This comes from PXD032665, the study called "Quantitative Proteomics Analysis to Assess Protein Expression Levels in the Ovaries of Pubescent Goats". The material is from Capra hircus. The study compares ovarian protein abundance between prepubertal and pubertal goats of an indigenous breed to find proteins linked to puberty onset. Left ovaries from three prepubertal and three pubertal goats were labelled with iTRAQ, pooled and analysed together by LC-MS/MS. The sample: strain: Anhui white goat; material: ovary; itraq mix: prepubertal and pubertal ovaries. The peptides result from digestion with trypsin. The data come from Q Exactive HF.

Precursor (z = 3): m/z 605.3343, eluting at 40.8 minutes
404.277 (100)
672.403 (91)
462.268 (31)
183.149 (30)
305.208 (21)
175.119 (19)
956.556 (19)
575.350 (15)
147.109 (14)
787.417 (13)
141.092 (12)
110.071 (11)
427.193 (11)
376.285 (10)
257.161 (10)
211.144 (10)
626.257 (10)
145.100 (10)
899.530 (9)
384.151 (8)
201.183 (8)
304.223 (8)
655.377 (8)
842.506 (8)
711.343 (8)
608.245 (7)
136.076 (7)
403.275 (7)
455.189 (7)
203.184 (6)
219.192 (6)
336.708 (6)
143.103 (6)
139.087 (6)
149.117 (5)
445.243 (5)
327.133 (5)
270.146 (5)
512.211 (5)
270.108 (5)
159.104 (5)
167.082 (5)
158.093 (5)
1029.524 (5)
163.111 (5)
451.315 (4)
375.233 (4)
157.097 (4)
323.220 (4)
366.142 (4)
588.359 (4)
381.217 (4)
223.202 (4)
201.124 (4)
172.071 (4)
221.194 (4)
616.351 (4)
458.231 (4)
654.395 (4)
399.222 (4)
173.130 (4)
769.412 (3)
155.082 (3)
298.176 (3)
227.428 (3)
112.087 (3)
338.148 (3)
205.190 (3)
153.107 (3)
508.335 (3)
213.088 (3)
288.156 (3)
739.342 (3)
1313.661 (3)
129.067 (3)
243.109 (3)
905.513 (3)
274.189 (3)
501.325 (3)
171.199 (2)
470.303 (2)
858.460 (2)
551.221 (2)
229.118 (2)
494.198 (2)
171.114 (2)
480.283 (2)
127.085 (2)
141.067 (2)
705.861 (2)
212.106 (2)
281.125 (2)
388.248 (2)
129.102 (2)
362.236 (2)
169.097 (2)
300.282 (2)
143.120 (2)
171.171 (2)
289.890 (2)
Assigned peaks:
112.087	imm. R-17
129.067	int. GA
158.093	y1-17
172.071	int. GGG
173.130	int. IS-28
175.119	y1
183.149	int. LP-28
201.124	int. IS
211.144	int. LP
213.088	int. PN[Deamidated]
243.109	int. GGGA
257.161	y2-17
270.108	int. PN[Deamidated]G
270.146	int. STV-18
274.189	y2
288.156	int. STV
298.176	int. PIS
336.708	y6^2
375.233	y3
376.285	a1
384.151	int. PN[Deamidated]GGG
399.222	int. PIST
404.277	b1
445.243	y4-17
455.189	int. PN[Deamidated]GGGA
462.268	y4
501.325	b2
575.350	y5
588.359	a3
616.351	b3
654.395	y6-18
655.377	b4-18
672.403	y6
705.861	y16^2
769.412	b6-18
787.417	b6
842.506	y8
858.460	b7
899.530	y9
956.556	y10
1029.524	b10
1313.661	y15
Interpretation: [iTRAQ8plex]-VPN[Deamidated]GGGAGGGLPISTVR
Chance of being right: 85%
Next best: none
Formula: C71[13C]7H132N23[15N]O25; Calculated mass: 1813.0001 Da; Mass error: -10.5 ppm; Cleavages seen: 14 of 16; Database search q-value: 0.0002; Taxon: Capra hircus; Observed mass: 1812.981 Da